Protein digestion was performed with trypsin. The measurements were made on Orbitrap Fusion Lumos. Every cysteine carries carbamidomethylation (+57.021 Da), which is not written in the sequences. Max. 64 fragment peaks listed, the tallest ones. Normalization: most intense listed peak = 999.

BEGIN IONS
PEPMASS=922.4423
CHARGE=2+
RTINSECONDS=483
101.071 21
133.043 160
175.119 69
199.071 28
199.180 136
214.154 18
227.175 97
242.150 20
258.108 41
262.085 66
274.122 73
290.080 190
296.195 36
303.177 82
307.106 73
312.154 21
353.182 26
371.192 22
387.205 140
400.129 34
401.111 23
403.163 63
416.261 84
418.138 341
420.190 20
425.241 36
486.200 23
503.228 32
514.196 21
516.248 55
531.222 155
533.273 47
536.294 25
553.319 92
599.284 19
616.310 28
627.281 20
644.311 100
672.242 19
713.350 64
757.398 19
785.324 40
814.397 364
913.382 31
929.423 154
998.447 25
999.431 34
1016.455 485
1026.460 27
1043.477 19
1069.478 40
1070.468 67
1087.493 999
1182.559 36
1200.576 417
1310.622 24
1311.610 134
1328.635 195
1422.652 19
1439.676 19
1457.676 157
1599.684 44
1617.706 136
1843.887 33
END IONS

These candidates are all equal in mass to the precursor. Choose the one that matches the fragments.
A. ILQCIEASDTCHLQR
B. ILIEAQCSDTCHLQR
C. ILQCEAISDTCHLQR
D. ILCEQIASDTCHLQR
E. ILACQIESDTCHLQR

Answer: D
Matched ions (b and y): 12 for A, 10 for B, 12 for C, 17 for D and 10 for E.

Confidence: secure
Assignments: 175.119 y1, 303.177 y2, 416.261 y3, 553.319 y4, 713.350 y5, 814.397 y6, 929.423 y7, 1016.455 y8, 1087.493 y9, 1200.576 y10, 1328.635 y11, 1457.676 y12, 1617.706 y13, 227.175 b2, 387.205 b3, 516.248 b4, 644.311 b5, 536.294 y4-NH3, 998.447 y8-H2O, 999.431 y8-NH3, 1069.478 y9-H2O, 1070.468 y9-NH3, 1182.559 y10-H2O, 1310.622 y11-H2O, 1311.610 y11-NH3, 1439.676 y12-H2O, 1599.684 y13-H2O, 627.281 b5-NH3, 199.180 a2, 616.310 a5, 214.154 int QI-CO, 242.150 int QI, 258.108 int EQ, 262.085 int TC, 274.122 int LC, 290.080 int CE, 353.182 int EQI-H2O, 371.192 int EQI, 400.129 int CEQ-H2O, 403.163 int LCE, 418.138 int CEQ, 531.222 int LCEQ, 101.071 imm. Q, 133.043 imm. C(cam)